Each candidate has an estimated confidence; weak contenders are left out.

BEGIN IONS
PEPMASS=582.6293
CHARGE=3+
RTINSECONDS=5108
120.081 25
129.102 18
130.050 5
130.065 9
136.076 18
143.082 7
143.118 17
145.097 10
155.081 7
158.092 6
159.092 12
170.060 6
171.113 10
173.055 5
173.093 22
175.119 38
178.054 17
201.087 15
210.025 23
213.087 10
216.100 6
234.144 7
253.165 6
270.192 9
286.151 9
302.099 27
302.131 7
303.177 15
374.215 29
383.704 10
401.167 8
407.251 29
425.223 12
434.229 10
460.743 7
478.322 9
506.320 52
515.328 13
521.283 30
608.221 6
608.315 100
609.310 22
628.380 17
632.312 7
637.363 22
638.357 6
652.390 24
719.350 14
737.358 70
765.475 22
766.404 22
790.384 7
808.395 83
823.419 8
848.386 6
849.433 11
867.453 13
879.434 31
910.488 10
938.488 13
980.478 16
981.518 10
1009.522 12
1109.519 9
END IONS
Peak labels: 175.119 -> y1; 303.177 -> y2; 374.215 -> y3; 521.283 -> y4; 608.315 -> y5; 737.358 -> y6; 808.395 -> y7; 879.434 -> y8; 980.478 -> y9; 1109.519 -> y10; 270.192 -> b2; 407.251 -> b3; 506.320 -> b4; 637.363 -> b5; 766.404 -> b6; 383.704 -> b6++; 867.453 -> b7; 434.229 -> b7++; 938.488 -> b8; 1009.522 -> b9; 158.092 -> y1-NH3; 286.151 -> y2-NH3; 719.350 -> y6-H2O; 790.384 -> y7-H2O; 253.165 -> b2-NH3; 849.433 -> b7-H2O; 425.223 -> b7-H2O++; 460.743 -> b8-H2O++; 478.322 -> a4; 910.488 -> a8; 143.082 -> internal AA; 145.097 -> internal TA-CO; 155.081 -> internal TA-H2O; 173.093 -> internal TA; 201.087 -> internal AE; 120.081 -> imm. F
Shortlist:
1. LRHVMETAAESFAQR [99%]
PTMs: none | Monoisotopic mass: 1744.8679 Da | Error: -1.0 ppm | Matched intensity: 70% | Backbone bonds with an ion: 13 of 14 | From protein: Dnaj-like protein (LtaPh_3011400, A0A640KMY6) | Position in protein: 289-303 | Taxon: Leishmania tarentolae | Measured neutral mass: 1744.866 Da | Residues the ladder does not order: L1-R2
Likely co-fragmented peptide: DGEVLHNILR, charge 2, m/z 583.32; its peaks: 173.055 -> b2; 302.099 -> b3; 401.167 -> b4; 515.328 -> y4; 652.390 -> y5; 765.475 -> y6

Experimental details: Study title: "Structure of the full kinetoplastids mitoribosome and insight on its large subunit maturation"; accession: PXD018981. The study covers Leishmania tarentolae and Trypanosoma cruzi cruzi. Digest: trypsin. Setup: Q Exactive, HCD.